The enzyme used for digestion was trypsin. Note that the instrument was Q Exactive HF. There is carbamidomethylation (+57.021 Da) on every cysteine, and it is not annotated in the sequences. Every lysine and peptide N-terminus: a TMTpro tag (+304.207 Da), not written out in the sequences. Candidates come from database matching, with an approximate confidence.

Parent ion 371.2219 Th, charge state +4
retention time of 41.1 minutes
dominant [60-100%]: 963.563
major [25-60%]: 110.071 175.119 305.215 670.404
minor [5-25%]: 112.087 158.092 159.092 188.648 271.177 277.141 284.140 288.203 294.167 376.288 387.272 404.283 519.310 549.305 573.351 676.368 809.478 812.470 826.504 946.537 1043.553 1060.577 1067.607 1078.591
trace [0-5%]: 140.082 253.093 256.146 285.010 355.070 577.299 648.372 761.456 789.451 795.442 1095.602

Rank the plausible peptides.
VDHRPWVLR - 0.99

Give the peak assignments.
H immonium 110.071, R-NH3 immonium 112.087, y1-NH3 158.092, W immonium 159.092, y1 175.119, DH internal 253.093, PW-CO internal 256.146, y2-NH3 271.177, PW internal 284.140, y2 288.203, HR internal 294.167, tag ion 305.215, a1 376.288, y3 387.272, b1 404.283, b2 519.310, y4 573.351, HRPW internal 577.299, y5 670.404, b4-NH3 795.442, y6-NH3 809.478, b4 812.470, y6 826.504, y7-NH3 946.537, y7 963.563, y8-H2O 1060.577, a6 1067.607, y8 1078.591, b6 1095.602